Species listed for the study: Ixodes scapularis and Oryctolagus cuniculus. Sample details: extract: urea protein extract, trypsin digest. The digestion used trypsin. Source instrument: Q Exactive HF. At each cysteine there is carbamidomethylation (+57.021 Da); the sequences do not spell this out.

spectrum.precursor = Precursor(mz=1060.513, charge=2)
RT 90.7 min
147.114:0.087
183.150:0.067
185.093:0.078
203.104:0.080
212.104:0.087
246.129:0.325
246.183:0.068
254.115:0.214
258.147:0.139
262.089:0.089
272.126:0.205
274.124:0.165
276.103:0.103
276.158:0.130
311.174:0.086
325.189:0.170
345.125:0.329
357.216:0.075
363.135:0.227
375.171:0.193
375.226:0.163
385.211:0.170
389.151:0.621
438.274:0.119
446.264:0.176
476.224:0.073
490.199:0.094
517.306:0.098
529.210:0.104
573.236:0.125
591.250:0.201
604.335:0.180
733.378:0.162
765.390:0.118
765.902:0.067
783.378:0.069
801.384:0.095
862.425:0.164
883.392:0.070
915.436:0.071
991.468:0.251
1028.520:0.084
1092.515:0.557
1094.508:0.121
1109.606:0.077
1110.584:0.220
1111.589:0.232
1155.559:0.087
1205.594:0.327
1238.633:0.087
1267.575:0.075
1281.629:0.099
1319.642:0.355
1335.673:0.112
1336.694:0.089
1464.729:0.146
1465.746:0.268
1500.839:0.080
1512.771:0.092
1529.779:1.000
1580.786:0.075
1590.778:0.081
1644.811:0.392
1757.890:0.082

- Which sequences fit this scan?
  TTCIDPLNLTEEESAAVEK [confident]

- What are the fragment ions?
  147.114 -> y1, 276.158 -> y2, 375.226 -> y3, 446.264 -> y4, 517.306 -> y5, 604.335 -> y6, 733.378 -> y7, 862.425 -> y8, 991.468 -> y9, 1092.515 -> y10, 1205.594 -> y11, 1319.642 -> y12, 1529.779 -> y14, 765.390 -> y14^2, 1644.811 -> y15, 1757.890 -> y16, 203.104 -> b2, 363.135 -> b3, 476.224 -> b4, 591.250 -> b5, 801.384 -> b7, 915.436 -> b8, 1028.520 -> b9, 258.147 -> y2-18, 357.216 -> y3-18, 1512.771 -> y14-17, 185.093 -> b2-18, 345.125 -> b3-18, 573.236 -> b5-18, 783.378 -> b7-18, 246.129 -> int(CI-28), 262.089 -> int(TC), 274.124 -> int(CI), 325.189 -> int(PLN), 375.171 -> int(TCI), 389.151 -> int(CID), 438.274 -> int(PLNL), 490.199 -> int(TCID)

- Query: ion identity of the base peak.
  m/z: 1529.779 | Ion: y14 | Description: the last 14 residues (PLNLTEEESAAVEK), charge 1+

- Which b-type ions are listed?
  b2, b3, b4, b5, b7, b8 and b9.